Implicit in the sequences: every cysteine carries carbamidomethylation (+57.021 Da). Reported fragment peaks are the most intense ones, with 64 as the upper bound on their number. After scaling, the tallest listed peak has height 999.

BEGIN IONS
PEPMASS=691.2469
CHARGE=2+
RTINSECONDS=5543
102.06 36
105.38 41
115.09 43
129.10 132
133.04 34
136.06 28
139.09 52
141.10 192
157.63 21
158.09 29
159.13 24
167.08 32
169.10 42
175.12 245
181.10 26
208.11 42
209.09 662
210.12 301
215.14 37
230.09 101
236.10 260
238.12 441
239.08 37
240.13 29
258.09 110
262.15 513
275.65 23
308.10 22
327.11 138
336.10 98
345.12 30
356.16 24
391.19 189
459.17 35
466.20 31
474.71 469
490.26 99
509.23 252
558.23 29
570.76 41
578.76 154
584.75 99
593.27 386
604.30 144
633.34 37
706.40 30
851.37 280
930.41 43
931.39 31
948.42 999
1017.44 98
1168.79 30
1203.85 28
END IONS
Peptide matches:
  S[Phospho]VS[Phospho]PCSNVESR - 99%
Modified residues: phosphorylation on S1 and phosphorylation on S3 | Chemical formula: C47H82N16O26P2S | Theoretical neutral mass: 1380.4782 Da | Mass error: +0.7 ppm | Cleavages seen: 7 of 10 | Organism: Homo sapiens | Stretches of unproven order: S1-S3, C5-S6
Peak assignments:
- 948.42: y(8)
- 262.15: y(2)
- 474.71: y(8)++
- 851.37: y(7)
- 509.23: y(9)-H3PO4++
- 175.12: y(1)
- 391.19: y(3)
- 604.30: y(5)
- 327.11: internal PCS-H2O
- 258.09: internal PC
- 230.09: internal PC-CO
- 490.26: y(4)
- 336.10: b(3)-H3PO4
- 1017.44: y(9)-H3PO4
- 930.41: y(8)-H2O
- 169.10: b(2)-H3PO4
- 239.08: a(2)
- 102.06: Imm-E
- 459.17: internal PCSN
- 133.04: Imm-C(cam)
- 931.39: y(8)-NH3
- 466.20: y(8)-NH3++
- 345.12: internal PCS
- 558.23: internal PCSNV
- 158.09: y(1)-NH3

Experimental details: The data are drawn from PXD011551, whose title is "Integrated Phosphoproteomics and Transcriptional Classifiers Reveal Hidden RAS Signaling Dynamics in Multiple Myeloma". The sample was obtained from Homo sapiens. Sample conditions: health: multiple myeloma; strain: MM.1S; extract: phosphopeptide enrichment (Fe3+-IMAC). Proteins were cut into peptides with trypsin. Instrument: Q Exactive Plus (fragmentation by HCD).